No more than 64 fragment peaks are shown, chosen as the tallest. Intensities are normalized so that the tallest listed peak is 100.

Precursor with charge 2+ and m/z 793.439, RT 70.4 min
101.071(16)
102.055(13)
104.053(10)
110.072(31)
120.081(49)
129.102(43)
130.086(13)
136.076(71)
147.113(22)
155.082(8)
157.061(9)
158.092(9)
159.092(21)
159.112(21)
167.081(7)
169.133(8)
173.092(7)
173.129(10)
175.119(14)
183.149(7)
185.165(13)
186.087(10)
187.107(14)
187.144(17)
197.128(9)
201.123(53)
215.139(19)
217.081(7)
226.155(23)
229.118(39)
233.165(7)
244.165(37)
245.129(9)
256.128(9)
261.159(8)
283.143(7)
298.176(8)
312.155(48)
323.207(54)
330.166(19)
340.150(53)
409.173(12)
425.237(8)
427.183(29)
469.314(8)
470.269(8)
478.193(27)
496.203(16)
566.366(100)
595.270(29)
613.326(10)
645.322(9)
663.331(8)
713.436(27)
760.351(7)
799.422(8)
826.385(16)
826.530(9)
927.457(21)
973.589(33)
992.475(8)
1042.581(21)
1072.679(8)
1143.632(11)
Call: DITITPTGLTSLEPK
Confidence in the match: 99%
Chemical formula: C70H120N16O25
Monoisotopic mass: 1584.8611 Da
Cleavages seen: 7 of 14
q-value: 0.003
Order taken from the database: D1-I2, P6-G8, L9-E13
Fragment ions:
  102.055 imm E
  129.102 y1-H2O
  130.086 y1-NH3
  147.113 y1
  201.123 a2
  226.155 y2-H2O
  229.118 b2
  244.165 y2
  256.128 int. PTG
  312.155 b3-H2O
  330.166 b3
  425.237 b4-H2O
  799.422 b8
  1042.581 y10
  1143.632 y11

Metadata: Sample from Drosophila melanogaster. The protease used was trypsin. Instrument and fragmentation method: Q Exactive, HCD.